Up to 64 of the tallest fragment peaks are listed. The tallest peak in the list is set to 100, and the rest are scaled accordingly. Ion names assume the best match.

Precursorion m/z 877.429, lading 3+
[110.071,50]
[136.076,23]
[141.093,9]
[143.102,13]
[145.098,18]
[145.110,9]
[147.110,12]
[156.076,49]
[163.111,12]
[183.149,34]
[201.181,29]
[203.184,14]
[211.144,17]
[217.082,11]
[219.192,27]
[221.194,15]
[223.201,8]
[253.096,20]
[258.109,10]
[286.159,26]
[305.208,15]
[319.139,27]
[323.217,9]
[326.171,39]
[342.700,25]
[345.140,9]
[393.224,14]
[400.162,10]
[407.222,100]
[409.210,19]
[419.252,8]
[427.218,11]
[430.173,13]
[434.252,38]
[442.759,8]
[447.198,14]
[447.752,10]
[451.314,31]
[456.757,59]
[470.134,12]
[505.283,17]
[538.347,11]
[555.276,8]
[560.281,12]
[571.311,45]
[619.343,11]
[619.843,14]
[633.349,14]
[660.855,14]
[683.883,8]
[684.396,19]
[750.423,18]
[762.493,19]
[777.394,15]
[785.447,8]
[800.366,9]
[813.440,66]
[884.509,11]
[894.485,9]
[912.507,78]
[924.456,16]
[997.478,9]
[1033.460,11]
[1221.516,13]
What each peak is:
mz,ion
156.076,y1 +H
319.139,y2 +Y
447.198,y3 +Q
560.281,y4 +L
1033.460,y8
1221.516,y10 +GM
434.252,b1 +(+304.21)-E
571.311,b2 +H
286.159,b2^2+
684.396,b3 +L
342.700,b3^2+
813.440,b4 +E
407.222,b4^2+
912.507,b5 +V
456.757,b5^2+
505.283,b6^2+ +P
619.343,b8^2+ +ID
430.173,y3-NH3
447.752,b5-H2O^2+
660.855,b9-H2O^2+
785.447,a4
884.509,a5
183.149,PI-CO internal
211.144,PI internal
217.082,DT internal
258.109,EQ internal
326.171,EVP internal
345.140,SEQ internal
427.218,PIDT internal
555.276,PIDTAG internal
110.071,imm. H
136.076,imm. Y
619.843,b8^2+ 13C
Putative peptide: (+304.21)-EHLEVPIDTAGMSEQELQYH (confidence 0.99)
Elemental formula: C107[13C]7H176N29[15N]O39S
Intensity explained: 67%
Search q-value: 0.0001
Organism: Penaeus vannamei
Neutral mass: 2629.265 Da
Termini: one end was not made by the enzyme
Order not shown by the fragments: I7-D8, T9-A10, G11-M12, S13-E16

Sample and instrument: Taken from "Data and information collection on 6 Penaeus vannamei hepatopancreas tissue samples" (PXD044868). Organism(s): Penaeus vannamei. The sample: material: hepatopancreas; treatment: white spot syndrome virus infection; time: 12 h post infection. Proteins were digested with trypsin. Instrument of acquisition: Q Exactive HF.